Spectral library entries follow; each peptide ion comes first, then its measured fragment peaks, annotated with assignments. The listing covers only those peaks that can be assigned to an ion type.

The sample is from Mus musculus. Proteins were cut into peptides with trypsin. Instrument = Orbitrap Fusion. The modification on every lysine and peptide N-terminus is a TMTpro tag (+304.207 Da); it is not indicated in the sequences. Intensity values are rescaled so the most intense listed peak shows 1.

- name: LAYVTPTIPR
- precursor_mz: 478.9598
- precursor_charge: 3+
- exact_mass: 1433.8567
Product m/z,RA,annotation
136.076,0.41,Y immonium
171.113,0.11,int TP-CO
175.119,0.09,y1
181.098,0.18,int TP-H2O
199.108,0.10,int TP
255.146,0.49,y2-NH3
272.173,0.39,y2
292.183,0.12,y5++
305.215,0.09,whole tag
385.257,0.13,y3
390.306,0.15,a1
418.300,0.57,b1
461.342,0.09,a2
486.305,0.32,y4
489.338,1.00,b2
583.358,0.99,y5
624.406,0.24,a3
652.401,0.82,b3
666.395,0.07,y6-H2O
684.408,0.11,y6
751.468,0.15,b4
$$$$
ID confidence: firm, 99%

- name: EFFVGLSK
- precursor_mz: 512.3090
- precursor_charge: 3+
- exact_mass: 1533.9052
Product m/z,RA,annotation
120.081,0.67,F immonium
305.215,0.11,whole tag
406.263,0.09,a1
434.258,0.52,b1
451.322,0.54,y1
538.354,0.93,y2
553.333,0.30,a2
581.328,0.98,b2
651.440,0.08,y3
700.401,0.41,a3
708.460,0.27,y4
728.397,1.00,b3
827.465,0.17,b4
884.487,0.37,b5
$$$$
ID confidence: firm, 99%

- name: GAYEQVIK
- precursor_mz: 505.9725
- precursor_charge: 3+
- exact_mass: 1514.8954
Product m/z,RA,annotation
136.076,0.60,Y immonium
305.215,0.06,whole tag
362.237,0.18,b1
405.279,0.17,a2
433.275,0.93,b2
451.322,1.00,y1
564.406,0.67,y2
568.344,0.16,a3
596.339,0.84,b3
663.472,0.13,y3
697.387,0.12,a4
725.382,0.54,b4
853.441,0.37,b5
$$$$
ID confidence: firm, 99%

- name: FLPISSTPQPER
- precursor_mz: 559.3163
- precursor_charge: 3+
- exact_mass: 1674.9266
Product m/z,RA,annotation
175.119,0.13,y1
226.120,0.11,int PQ
305.216,0.06,whole tag
313.668,0.06,y5++
384.190,0.12,y3-NH3
401.216,0.15,y3
452.285,0.54,b1
537.374,0.07,a2
565.369,1.00,b2
626.328,0.43,y5
727.375,0.06,y6
814.410,0.12,y7
901.440,0.21,y8
$$$$
ID confidence: firm, 99%

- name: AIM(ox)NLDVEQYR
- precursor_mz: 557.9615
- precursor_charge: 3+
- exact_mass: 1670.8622
Product m/z,RA,annotation
136.076,0.06,Y immonium
158.093,0.08,y1-NH3
175.119,0.19,y1
187.108,0.06,int DV-CO
201.124,0.02,int LD-CO
215.103,0.04,int DV
229.119,0.04,int LD
240.098,0.03,int EQ-H2O
258.109,0.06,int EQ
262.086,0.05,int M(ox)N
305.216,0.05,whole tag
321.157,0.09,y2-NH3
338.183,0.06,y2
344.147,0.02,int DVE
348.258,0.09,a1
357.178,0.03,int VEQ
376.253,0.62,b1
449.215,0.04,y3-NH3
461.342,0.09,a2
466.242,0.18,y3
489.337,1.00,b2
572.375,0.08,b3-CH4SO
577.275,0.04,y4-H2O
595.286,0.21,y4
636.373,0.22,b3
686.418,0.08,b4-CH4SO
694.354,0.39,y5
722.423,0.02,a4
750.416,0.17,b4
792.356,0.04,y6-NH3
809.381,0.58,y6
914.530,0.02,b6-CH4SO
922.466,0.07,y7
1019.481,0.03,y8-NH3
1036.509,0.08,y8
$$$$
ID confidence: firm, 99%

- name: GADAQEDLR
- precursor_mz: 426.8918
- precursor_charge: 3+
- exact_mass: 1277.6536
Product m/z,RA,annotation
158.093,0.12,y1-NH3
175.119,0.40,y1
271.178,0.06,y2-NH3
288.204,1.00,y2
305.215,0.10,whole tag
362.237,0.48,b1
405.280,0.14,a2
433.274,0.39,b2
514.266,0.07,y4-H2O
532.275,0.13,y4
548.302,0.79,b3
619.340,0.05,b4
643.306,0.18,y5-NH3
660.336,0.06,y5
$$$$
ID confidence: firm, 99%